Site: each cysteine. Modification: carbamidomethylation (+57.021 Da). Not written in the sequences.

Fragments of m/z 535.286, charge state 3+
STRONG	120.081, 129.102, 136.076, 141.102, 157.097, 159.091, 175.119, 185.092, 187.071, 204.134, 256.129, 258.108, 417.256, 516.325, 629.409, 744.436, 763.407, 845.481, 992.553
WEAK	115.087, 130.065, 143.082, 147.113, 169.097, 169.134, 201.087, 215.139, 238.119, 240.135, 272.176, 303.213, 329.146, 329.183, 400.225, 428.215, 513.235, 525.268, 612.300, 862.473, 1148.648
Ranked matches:
1. SPAAEGVFTDLVNKR - very strong, 99%
Explained intensity: 77%; Bond coverage: 12 of 14; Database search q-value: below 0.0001; Organism: Glycine max; Precursor neutral mass: 1602.836 Da; Stretches of unproven order: S1-P2, A4-E5
Ion assignments: 120.081: imm F | 157.097: a2 | 992.553: y8 | 744.436: y6 | 629.409: y5 | 845.481: y7 | 185.092: b2 | 516.325: y4 | 141.102: int PA-CO | 175.119: y1 | 417.256: y3 | 256.129: b3 | 258.108: int AEG | 187.071: int EG | 240.135: int PAA | 143.082: int AA | 169.097: int PA | 329.146: int AAEG | 238.119: b3-H2O | 612.300: b7 | 303.213: y2 | 1148.648: y10 | 525.268: int PAAEGV | 115.087: int AA-CO | 201.087: int AE | 513.235: b6

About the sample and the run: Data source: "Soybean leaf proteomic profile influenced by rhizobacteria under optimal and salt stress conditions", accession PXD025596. This one is from Glycine max. Sample conditions: material: leaf; setting: growth chamber, vermiculite; time: 28 days after planting. Peptides were produced with trypsin as the protease. Mass spectrometer: Q Exactive HF.